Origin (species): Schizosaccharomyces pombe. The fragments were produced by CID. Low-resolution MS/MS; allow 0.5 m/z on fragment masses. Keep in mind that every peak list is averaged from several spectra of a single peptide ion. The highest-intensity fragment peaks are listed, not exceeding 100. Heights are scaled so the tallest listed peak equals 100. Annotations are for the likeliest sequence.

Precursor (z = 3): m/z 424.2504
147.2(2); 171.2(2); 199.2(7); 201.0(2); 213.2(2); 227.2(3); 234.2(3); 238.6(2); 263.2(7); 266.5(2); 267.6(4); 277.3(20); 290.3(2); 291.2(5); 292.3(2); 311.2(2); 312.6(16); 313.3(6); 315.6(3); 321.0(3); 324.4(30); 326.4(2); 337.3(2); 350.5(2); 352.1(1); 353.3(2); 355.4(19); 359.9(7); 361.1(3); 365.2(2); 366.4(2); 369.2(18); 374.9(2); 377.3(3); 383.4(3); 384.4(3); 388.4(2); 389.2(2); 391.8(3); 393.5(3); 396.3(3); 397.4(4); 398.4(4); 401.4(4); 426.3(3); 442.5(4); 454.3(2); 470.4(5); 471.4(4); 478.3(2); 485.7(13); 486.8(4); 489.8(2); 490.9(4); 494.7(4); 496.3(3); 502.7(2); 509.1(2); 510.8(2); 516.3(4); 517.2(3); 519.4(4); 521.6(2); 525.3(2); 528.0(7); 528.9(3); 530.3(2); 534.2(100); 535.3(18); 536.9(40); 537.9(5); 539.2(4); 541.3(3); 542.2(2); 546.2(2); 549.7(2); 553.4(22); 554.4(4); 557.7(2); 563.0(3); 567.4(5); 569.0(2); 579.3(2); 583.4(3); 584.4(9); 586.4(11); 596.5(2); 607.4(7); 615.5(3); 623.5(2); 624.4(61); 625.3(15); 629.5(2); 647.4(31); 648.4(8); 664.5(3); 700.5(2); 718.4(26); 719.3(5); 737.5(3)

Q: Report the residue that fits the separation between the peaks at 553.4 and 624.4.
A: Peak-to-peak difference 71.0; matches alanine (A), residue mass 71.0.

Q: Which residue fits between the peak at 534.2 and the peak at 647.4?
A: The match is leucine or isoleucine (L/I): gap 113.2, residue mass 113.1.

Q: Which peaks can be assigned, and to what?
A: 234.2 [y2] | 291.2 [y3] | 534.2 [y5] | 647.4 [y6] | 324.4 [y6(2+)] | 718.4 [y7] | 536.9 [y10(2+)] | 586.4 [y11(2+)] | 199.2 [b2] | 553.4 [b5] | 277.3 [b5(2+)] | 624.4 [b6] | 312.6 [b6(2+)] | 737.5 [b7] | 369.2 [b7(2+)] | 171.2 [a2] | 535.3 [y5+i] | 554.4 [b5+i] | 625.3 [b6+i] | 648.4 [y6+i] | 719.3 [y7+i]

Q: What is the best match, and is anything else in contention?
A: VVILQAIDQGSK - 99%

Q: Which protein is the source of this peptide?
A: Large ribosomal subunit protein eL27A (rpl2701, O14388), residues 23 to 34.